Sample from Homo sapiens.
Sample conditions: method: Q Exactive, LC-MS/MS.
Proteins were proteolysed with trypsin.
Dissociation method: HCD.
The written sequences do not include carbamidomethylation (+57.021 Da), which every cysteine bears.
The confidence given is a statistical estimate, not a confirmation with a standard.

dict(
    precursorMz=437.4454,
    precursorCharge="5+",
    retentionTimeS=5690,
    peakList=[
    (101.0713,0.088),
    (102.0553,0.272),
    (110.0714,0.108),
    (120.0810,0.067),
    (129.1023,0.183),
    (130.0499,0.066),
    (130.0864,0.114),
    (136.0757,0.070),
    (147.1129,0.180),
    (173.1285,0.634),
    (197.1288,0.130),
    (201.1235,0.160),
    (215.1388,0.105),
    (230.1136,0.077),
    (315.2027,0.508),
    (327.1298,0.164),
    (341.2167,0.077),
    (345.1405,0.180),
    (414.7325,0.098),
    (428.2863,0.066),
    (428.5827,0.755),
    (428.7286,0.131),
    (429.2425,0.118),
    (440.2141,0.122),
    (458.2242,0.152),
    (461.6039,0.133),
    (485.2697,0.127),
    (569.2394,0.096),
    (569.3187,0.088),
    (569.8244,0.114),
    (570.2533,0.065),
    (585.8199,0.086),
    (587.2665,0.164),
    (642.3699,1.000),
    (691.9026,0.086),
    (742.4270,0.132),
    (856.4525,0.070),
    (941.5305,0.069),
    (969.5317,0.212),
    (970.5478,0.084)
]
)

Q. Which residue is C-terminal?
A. Lysine, written K.

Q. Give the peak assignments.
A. y1 +K (147.1129), y3 +PA (315.2027), y4 +L (428.2863), y11++ (642.3699), y11+++ (428.5827), y12++ +V (691.9026), y12+++ (461.6039), y13++ +T (742.4270), b2 +QT (230.1136), b3 +D (345.1405), b4 +L (458.2242), b5 +E (587.2665), y1-H2O (129.1023), y1-NH3 (130.0864), y2-NH3 (201.1235), b3-H2O (327.1298), b4-H2O (440.2141), a1 (101.0713), int VP (197.1288), int IT (215.1388), imm(E) (102.0553), imm(H) (110.0714)

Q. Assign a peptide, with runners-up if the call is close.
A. QTDLEITVPIRHSQHLPAK
Confidence: very high, 99%
Runners-up: none found

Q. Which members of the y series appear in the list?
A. y1, y3, y4, y11, y12 and y13.

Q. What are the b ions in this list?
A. b2, b3, b4 and b5.

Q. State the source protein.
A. Phosphoinositide 3-kinase adapter protein 1 (PIK3AP1, Q6ZUJ8), residues 670 to 688.

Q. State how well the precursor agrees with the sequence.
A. Against the calculated m/z of 437.4444, the error is +2.2 ppm.